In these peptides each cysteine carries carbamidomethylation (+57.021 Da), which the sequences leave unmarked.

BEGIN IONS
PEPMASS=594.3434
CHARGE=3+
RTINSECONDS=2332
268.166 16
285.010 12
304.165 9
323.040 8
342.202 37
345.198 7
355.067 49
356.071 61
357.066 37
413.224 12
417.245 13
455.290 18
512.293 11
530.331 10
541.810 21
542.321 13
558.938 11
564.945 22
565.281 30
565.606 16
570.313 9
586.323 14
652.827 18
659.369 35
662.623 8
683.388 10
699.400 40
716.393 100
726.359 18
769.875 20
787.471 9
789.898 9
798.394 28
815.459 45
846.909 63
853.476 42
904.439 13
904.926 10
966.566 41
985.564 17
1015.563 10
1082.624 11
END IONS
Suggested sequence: KQSELLPGIVGELLER
Conf.: confident
Error: -0.6 ppm
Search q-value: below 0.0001
Stretches of unproven order: K1-L5, E15-R16
Fragment assignments:
m/z 716.393: y6
m/z 815.459: y7
m/z 853.476: b8
m/z 966.566: b9
m/z 699.400: b6
m/z 659.369: y5
m/z 541.810: y10++
m/z 985.564: y9
m/z 268.166: internal LPG
m/z 586.323: b5
m/z 417.245: y3
m/z 1082.624: y10
m/z 530.331: y4
m/z 304.165: y2
Apparently also in the isolation window: IDLLLDPGSFCELDKFVTHR, charge 4, m/z 594.56; its peaks: b3 342.202, y3 413.224, y4 512.293, y8 1015.563

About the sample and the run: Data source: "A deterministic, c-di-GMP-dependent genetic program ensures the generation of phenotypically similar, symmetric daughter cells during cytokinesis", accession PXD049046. Sampled organism(s): Myxococcus xanthus. Enzymatic digestion was performed using trypsin. Note that the data were acquired on Orbitrap Exploris 480 with HCD fragmentation.